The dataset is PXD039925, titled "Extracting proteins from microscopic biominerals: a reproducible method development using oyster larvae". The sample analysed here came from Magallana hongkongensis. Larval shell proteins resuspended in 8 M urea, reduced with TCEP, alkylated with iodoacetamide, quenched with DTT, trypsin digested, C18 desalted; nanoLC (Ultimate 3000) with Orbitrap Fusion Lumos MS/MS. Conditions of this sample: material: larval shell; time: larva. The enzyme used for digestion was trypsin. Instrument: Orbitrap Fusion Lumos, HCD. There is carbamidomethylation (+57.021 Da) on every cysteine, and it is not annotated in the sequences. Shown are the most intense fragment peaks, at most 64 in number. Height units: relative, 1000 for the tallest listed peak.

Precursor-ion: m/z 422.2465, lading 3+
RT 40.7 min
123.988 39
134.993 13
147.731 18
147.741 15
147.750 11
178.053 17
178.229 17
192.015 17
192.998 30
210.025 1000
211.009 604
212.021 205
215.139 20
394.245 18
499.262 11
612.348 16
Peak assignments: 499.262 [y5]; 612.348 [y6 +I]; 215.139 [a2]
Best hit: IELSPIIHAGSK
Probability: 60%
Other possibilities: n/a
Neutral mass: 1263.718 Da